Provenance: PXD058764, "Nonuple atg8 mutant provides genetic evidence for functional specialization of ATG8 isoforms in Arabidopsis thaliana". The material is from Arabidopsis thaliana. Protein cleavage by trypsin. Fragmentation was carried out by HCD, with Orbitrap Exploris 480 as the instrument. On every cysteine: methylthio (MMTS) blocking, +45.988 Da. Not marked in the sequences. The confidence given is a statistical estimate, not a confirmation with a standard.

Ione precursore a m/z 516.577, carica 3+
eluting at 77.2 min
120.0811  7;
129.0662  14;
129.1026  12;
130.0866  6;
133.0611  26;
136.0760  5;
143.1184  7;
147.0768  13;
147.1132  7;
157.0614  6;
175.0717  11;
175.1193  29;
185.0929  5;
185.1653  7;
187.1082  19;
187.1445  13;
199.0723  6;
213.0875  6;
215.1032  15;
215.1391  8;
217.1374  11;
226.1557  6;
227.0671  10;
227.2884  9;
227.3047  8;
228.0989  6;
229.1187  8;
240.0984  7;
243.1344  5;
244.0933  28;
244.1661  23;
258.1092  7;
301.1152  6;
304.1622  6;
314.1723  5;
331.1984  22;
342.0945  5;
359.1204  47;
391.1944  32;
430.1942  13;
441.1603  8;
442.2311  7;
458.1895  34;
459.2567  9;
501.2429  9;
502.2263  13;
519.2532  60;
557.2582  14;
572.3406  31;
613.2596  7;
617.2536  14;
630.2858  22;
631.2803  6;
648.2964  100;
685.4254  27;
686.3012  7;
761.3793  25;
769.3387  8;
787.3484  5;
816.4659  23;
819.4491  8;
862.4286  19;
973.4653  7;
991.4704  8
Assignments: 175.1193: y1 +R; 304.1622: y2 +E; 391.1944: y3 +S; 519.2532: y4 +Q; 648.2964: y5 +E; 761.3793: y6 +L; 862.4286: y7 +T; 991.4704: y8 +E; 244.0933: b2 +DQ; 359.1204: b3 +D; 458.1895: b4 +V; 557.2582: b5 +V; 686.3012: b6 +E; 787.3484: b7 +T; 501.2429: y4-H2O; 502.2263: y4-NH3; 630.2858: y5-H2O; 973.4653: y8-H2O; 227.0671: b2-NH3; 342.0945: b3-NH3; 441.1603: b4-NH3; 769.3387: b7-H2O; 430.1942: a4; 187.1082: DV-CO internal; 187.1445: TL-CO internal; 215.1032: DV internal; 215.1391: TL internal; 229.1187: VE internal; 240.0984: EQ-H2O internal; 243.1344: LE internal; 258.1092: EQ internal; 314.1723: DVV internal; 442.2311: QDVV internal
Likeliest peptide: DQDVVETLEQSER
P(correct): 99%
Lower-ranked matches: none
Modified residues: none
Matched intensity: 63%
Cleavages seen: 11 of 12
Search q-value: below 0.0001
Order taken from the database: D1-Q2